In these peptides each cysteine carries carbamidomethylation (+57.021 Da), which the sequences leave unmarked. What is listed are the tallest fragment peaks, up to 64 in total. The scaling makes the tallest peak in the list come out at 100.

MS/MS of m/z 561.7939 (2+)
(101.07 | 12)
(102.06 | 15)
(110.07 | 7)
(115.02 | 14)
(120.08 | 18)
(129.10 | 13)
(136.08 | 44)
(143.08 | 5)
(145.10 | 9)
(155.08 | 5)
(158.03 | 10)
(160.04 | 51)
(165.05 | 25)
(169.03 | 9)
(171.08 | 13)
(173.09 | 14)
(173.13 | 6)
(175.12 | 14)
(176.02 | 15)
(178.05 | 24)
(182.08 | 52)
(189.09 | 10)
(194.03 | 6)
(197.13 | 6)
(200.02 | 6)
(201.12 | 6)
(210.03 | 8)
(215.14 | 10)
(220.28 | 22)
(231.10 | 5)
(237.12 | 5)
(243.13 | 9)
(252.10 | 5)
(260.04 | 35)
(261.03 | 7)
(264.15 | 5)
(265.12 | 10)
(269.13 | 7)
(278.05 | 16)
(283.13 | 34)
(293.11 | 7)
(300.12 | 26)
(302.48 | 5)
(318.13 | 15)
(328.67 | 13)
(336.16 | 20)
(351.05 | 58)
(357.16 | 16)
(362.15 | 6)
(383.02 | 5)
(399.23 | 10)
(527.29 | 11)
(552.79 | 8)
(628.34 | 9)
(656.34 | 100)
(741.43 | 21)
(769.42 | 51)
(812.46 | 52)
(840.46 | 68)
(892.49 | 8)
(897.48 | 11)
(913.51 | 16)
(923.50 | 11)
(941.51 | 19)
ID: ARLEGEIATY
How sure: confident
Alternatives: none found
PTMs: none
Error: +1.4 ppm
Neutral mass: 1121.573 Da
Termini: one end was not made by the enzyme
Order not fixed by the main ion series: A1-G5
Marked peaks: 182.08 -> y1; 283.13 -> y2; 527.29 -> b5; 264.15 -> b5(2+); 656.34 -> b6; 328.67 -> b6(2+); 769.42 -> b7; 840.46 -> b8; 941.51 -> b9; 265.12 -> y2-18; 336.16 -> y3-18; 923.50 -> b9-18; 628.34 -> a6; 741.43 -> a7; 812.46 -> a8; 913.51 -> a9; 552.79 -> p-18(2+); 399.23 -> internal-RLE; 102.06 -> Imm-E; 136.08 -> Imm-Y

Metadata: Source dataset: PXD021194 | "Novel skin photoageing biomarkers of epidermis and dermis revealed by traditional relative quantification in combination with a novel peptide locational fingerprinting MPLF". The sample originates from Homo sapiens. Recorded for this sample: material: skin epidermis. Proteins were subjected to digestion with trypsin. Mass spectrometer Q Exactive, fragmentation HCD.